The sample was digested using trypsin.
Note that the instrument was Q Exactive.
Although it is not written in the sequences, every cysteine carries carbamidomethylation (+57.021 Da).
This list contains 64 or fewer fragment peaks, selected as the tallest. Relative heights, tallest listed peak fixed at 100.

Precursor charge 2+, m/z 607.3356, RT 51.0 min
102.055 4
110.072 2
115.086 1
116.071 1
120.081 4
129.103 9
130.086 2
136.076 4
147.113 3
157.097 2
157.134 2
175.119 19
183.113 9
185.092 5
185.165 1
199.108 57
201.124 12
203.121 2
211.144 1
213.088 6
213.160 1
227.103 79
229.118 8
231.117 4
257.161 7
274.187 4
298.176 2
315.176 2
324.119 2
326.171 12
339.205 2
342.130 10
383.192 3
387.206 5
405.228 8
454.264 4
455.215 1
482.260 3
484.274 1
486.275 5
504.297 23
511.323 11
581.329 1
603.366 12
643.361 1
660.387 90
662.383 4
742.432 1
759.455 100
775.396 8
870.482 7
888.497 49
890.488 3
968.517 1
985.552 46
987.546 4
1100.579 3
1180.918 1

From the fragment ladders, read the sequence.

Precursor (2+) at m/z 607.3356: neutral mass 1212.657 Da.

Stepping through the y ions from the C-terminus, beginning from water plus a proton (19.018):
y1 175.119: +156.101 = R
y2 274.187: +99.068 = V
y3 405.228: +131.041 = M
y4 504.297: +99.069 = V
y5 603.366: +99.069 = V
y6 660.387: +57.021 = G
y7 759.455: +99.068 = V
y8 888.497: +129.042 = E
y9 985.552: +97.055 = P
y10 1100.579: +115.027 = D
MH+ exceeds the last y ion by 113.08, corresponding to L/I

With a proton (1.007) as the starting point, the b ladder from the N-terminus reads:
b2 229.118: +228.111 = a gap that fits D + L/I, or E + V, or M + P (order open)
b3 326.171: +97.053 = P
b4 455.215: +129.044 = E

Assigned peptide IDPEVGVVMVR, theoretical mass 1212.654 Da. Note that the steps do not separate L from I.

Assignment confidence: firm
Peaks accounted for: 175.119 -> y1 | 274.187 -> y2 | 405.228 -> y3 | 504.297 -> y4 | 603.366 -> y5 | 660.387 -> y6 | 759.455 -> y7 | 888.497 -> y8 | 985.552 -> y9 | 1100.579 -> y10 | 229.118 -> b2 | 326.171 -> b3 | 455.215 -> b4 | 257.161 -> y2-NH3 | 643.361 -> y6-NH3 | 742.432 -> y7-NH3 | 870.482 -> y8-H2O | 968.517 -> y9-NH3 | 484.274 -> y9-H2O++ | 201.124 -> a2 | 298.176 -> a3 | 129.103 -> internal VG-CO | 157.097 -> internal VG | 185.092 -> internal DP-CO | 199.108 -> internal PE-CO | 203.121 -> internal VM-CO | 213.088 -> internal DP | 227.103 -> internal PE | 231.117 -> internal VM | 324.119 -> internal DPE-H2O | 342.130 -> internal DPE | 383.192 -> internal PEVG | 387.206 -> internal GVVM | 482.260 -> internal PEVGV | 581.329 -> internal PEVGVV | 102.055 -> Imm-E